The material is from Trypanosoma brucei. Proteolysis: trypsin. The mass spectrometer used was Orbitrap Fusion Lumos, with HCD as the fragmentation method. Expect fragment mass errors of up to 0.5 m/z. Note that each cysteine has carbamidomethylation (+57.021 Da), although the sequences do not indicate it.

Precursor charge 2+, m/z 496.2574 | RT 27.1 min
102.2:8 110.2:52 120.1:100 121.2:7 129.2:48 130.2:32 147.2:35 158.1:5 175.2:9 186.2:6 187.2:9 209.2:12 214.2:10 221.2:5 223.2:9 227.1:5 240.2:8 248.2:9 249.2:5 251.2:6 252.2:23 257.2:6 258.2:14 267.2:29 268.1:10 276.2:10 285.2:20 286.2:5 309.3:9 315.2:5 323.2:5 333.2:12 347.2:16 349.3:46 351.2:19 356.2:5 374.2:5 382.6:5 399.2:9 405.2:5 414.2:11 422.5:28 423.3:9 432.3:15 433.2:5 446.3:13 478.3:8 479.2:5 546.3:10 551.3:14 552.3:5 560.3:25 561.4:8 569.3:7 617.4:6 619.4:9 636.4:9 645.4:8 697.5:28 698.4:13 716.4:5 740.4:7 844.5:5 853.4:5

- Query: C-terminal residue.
  The residue is lysine (K).

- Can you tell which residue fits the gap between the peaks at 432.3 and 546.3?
  A gap of 114.0 fits asparagine (N), residue mass 114.0.

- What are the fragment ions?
    147.2 y1
  276.2 y2
  347.2 y3
  446.3 y4
  560.3 y5
  697.5 y6
  349.3 y6^2
  844.5 y7
  432.3 b3
  546.3 b4
  645.4 b5
  716.4 b6
  129.2 y1-H2O
  258.2 y2-H2O
  414.2 b3-H2O
  267.2 a2
  617.4 a5
  110.2 immonium H
  433.2 b3+i
  561.4 y5+i
  698.4 y6+i

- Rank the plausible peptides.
  FFHNVAEK, 99%

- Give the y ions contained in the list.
  y1, y2, y3, y4, y5, y6 and y7.

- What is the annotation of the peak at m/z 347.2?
  What appears at m/z 347.2 is y3, namely the last 3 residues (AEK), charge 1+.